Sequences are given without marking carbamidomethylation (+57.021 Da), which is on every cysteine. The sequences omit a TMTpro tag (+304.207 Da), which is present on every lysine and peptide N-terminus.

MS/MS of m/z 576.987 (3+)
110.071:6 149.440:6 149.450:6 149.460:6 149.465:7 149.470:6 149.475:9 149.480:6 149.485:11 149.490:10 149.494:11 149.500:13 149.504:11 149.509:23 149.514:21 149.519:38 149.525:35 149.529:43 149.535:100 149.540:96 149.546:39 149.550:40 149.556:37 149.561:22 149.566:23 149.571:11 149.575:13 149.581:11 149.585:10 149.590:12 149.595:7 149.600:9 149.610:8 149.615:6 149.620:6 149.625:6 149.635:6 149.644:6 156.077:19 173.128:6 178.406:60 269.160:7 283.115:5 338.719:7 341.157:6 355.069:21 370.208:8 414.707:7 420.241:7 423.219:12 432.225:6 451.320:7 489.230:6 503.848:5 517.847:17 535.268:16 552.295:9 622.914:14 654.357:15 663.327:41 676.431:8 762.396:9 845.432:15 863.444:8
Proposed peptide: DDQVTVIGAGVTLH [90%]
Theoretical neutral mass: 1727.9379 Da
Intensity explained: 14%
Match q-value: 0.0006
From protein: Transketolase (TKT, P29401)
Protein's organism: Homo sapiens
Cleavage: one end was not made by the enzyme
Annotation:
156.077 → y1
269.160 → y2
370.208 → y3
654.357 → y7
420.241 → b1
535.268 → b2
663.327 → b3
762.396 → b4
863.444 → b5
845.432 → b5-H2O
110.071 → imm. H

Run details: The analysed material came from Homo sapiens. The peptides result from digestion with trypsin. Acquisition details: instrument Orbitrap Fusion Lumos, fragmentation HCD.